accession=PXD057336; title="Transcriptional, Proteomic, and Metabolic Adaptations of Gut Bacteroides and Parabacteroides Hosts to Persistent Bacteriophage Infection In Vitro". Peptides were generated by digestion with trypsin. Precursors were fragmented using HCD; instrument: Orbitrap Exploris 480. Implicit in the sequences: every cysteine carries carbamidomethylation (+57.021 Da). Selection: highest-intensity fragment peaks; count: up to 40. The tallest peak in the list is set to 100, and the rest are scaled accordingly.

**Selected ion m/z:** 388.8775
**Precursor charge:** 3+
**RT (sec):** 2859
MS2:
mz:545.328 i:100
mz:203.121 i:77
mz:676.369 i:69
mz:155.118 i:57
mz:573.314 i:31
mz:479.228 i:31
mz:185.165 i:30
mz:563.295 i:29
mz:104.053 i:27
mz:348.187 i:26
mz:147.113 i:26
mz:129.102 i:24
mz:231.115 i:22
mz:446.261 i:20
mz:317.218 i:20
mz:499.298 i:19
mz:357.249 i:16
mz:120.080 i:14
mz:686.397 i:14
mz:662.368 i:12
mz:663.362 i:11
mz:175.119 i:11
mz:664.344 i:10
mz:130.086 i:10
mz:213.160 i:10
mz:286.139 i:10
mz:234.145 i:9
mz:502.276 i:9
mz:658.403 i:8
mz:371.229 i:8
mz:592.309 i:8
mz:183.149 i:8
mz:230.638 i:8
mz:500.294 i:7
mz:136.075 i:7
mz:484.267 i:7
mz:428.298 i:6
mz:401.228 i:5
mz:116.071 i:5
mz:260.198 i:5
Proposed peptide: RPFTAIMGGSK (confidence 99%)
Modifications: none
Molecular formula: C51H85N15O14S
Theoretical neutral mass: 1163.6121 Da
Error: -1.2 ppm
Explained intensity: 33%
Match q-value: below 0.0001
Interpreted peaks: [(573.314, "b5+"), (479.228, "y5+"), (104.053, "imm. M"), (348.187, "y4+"), (147.113, "y1+"), (129.102, "y1-H2O+"), (231.115, "y5-H2O++"), (120.080, "imm. F"), (686.397, "b6+"), (130.086, "y1-NH3+"), (234.145, "y2+"), (502.276, "b4+"), (658.403, "a6+"), (592.309, "y6+"), (484.267, "b4-H2O+"), (401.228, "b3+")]